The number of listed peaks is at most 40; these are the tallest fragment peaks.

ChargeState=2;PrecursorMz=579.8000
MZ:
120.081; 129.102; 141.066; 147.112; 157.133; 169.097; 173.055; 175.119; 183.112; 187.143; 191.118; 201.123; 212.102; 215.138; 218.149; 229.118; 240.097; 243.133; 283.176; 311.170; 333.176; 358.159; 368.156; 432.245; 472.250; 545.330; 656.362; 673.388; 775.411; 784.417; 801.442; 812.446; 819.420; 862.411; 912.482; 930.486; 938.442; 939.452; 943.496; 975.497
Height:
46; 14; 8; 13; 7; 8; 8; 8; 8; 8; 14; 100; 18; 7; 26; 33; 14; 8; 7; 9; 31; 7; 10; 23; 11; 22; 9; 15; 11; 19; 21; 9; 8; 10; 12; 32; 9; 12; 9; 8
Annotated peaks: 147.112 [y1+]; 218.149 [y2+]; 333.176 [y3+]; 432.245 [y4+]; 545.330 [y5+]; 673.388 [y6+]; 801.442 [y7+]; 930.486 [y8+]; 229.118 [b2+]; 358.159 [b3+]; 129.102 [y1-H2O+]; 656.362 [y6-NH3+]; 784.417 [y7-NH3+]; 912.482 [y8-H2O+]; 201.123 [a2+]; 215.138 [LQ[Deamidated]-CO internal]; 243.133 [LQ[Deamidated] internal]
Interpretation: DLQ[Deamidated]QQLVDAK (90%)
Modified residues: deamidation on Q3
Elemental formula: C49H83N13O19
Calculated monoisotopic mass: 1157.5928 Da
Error: -6.4 ppm
Cleavages seen: 8 of 9
Protein's organism: Homo sapiens
Precursor neutral mass: 1157.585 Da
Order not fixed by the main ion series: D1-L2

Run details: Organism(s): Homo sapiens. Conditions of this sample: run type: fraction series; strain: HEK293; material: cells; fraction: 04. Proteolytic enzyme: trypsin. The experiment used HCD for fragmentation.